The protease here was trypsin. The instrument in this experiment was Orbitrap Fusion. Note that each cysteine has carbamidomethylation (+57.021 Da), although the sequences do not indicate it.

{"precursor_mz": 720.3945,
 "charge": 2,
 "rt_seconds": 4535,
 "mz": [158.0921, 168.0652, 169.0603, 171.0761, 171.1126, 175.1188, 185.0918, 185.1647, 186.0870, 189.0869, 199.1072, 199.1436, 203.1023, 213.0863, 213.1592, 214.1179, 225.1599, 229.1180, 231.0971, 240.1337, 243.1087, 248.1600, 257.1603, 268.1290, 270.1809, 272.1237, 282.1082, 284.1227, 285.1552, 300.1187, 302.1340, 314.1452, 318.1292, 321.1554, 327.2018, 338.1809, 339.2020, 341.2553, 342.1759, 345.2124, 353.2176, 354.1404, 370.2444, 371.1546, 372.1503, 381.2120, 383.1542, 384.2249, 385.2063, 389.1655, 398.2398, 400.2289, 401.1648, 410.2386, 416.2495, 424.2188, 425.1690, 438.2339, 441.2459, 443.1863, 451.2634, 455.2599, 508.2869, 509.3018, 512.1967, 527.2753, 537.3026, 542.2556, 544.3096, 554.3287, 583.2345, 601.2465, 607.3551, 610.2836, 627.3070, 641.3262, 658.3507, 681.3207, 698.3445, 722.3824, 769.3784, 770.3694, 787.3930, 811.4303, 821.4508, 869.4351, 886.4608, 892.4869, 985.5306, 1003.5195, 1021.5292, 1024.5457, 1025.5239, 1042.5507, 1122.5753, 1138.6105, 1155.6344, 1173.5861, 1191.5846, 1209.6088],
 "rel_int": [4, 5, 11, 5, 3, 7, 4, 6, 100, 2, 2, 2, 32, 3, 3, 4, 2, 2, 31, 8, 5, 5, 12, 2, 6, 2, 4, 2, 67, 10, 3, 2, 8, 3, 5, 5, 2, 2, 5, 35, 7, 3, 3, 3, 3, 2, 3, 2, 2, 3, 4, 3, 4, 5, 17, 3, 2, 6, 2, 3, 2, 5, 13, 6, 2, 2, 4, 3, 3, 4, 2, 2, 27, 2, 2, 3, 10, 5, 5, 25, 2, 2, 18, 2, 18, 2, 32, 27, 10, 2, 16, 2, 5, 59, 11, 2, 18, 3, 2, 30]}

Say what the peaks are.
y2 +TK 248.1600 | y3 +P 345.2124 | y4 +A 416.2495 | y5 +Q 544.3096 | y6 +N 658.3507 | y7 +E 787.3930 | y8 +V 886.4608 | y9 +V 985.5306 | y10 +G 1042.5507 | y11 +I 1155.6344 | b2 +AN 186.0870 | b3 +V 285.1552 | b4 +I 398.2398 | b5 +G 455.2599 | b6 +V 554.3287 | b10 1024.5457 | y3-18 327.2018 | y6-17 641.3262 | y7-18 769.3784 | y7-17 770.3694 | y8-17 869.4351 | y10-17 1025.5239 | y11-17 1138.6105 | b2-17 169.0603 | b3-17 268.1290 | b4-17 381.2120 | b5-17 438.2339 | b6-17 537.3026 | a2 158.0921 | a3 257.1603 | a4 370.2444 | int(IG) 171.1126 | int(VI-28) 185.1647 | int(PT) 199.1072 | int(VV) 199.1436 | int(VI) 213.1592 | int(NV) 214.1179 | int(VE) 229.1180 | int(NQ) 243.1087 | int(VIG) 270.1809 | int(NQA) 314.1452 | int(ENQ-18) 354.1404 | int(ENQ) 372.1503 | int(NVIG) 384.2249 | int(GVVE) 385.2063 | int(ENQA) 443.1863

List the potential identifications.
ANVIGVVENQAPTK (prob. 99%)
Probable co-eluting peptide: TESTEAVDVGLYR/2 at m/z 720.35, with y1 175.1188 | b2 231.0971 | b3 318.1292 | y2 338.1809 | y3 451.2634 | y4 508.2869 | y5 607.3551 | y6 722.3824 | y7 821.4508 | y8 892.4869 | y9 1021.5292 | y10 1122.5753 | y11 1209.6088